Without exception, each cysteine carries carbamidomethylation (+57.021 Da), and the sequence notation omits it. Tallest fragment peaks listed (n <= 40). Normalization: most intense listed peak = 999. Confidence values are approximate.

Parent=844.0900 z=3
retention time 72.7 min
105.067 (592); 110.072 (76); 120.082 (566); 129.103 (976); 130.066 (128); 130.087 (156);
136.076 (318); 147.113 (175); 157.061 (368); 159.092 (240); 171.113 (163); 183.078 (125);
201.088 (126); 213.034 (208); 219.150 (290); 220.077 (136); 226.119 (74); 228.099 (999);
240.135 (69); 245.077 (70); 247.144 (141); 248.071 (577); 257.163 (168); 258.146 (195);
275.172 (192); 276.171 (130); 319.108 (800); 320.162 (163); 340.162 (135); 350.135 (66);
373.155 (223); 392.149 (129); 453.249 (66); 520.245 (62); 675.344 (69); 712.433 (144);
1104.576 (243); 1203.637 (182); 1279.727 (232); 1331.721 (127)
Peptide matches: {"SCAVAEYGVYVKVTSIQDWVQK": 0.90}
Modified residues: only the fixed ones
Monoisotopic mass: 2529.2574 Da
Mass error: -3.6 ppm
Intensity explained: 47%
Source protein: Haptoglobin (HP, P00738)
Location: 380-401
Organism: Homo sapiens
Neutral mass: 2529.248 Da
Residues whose order the peaks leave open: S1-C2, V4-K12, T14-Q17, D18-V20
Peak assignments: 129.103 (y1-H2O) | 130.087 (y1-NH3) | 136.076 (immonium Y) | 147.113 (y1) | 159.092 (immonium W) | 220.077 (a2) | 248.071 (b2) | 257.163 (y2-H2O) | 258.146 (y2-NH3) | 275.172 (y2) | 319.108 (b3) | 320.162 (YGV internal) | 350.135 (EYG internal) | 675.344 (y5) | 1104.576 (y9) | 1203.637 (y10)

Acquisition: The sample analysed here came from Homo sapiens. Experimental condition: material: PBMC supernatant (secretome). The digestion used trypsin. Fragmentation: HCD.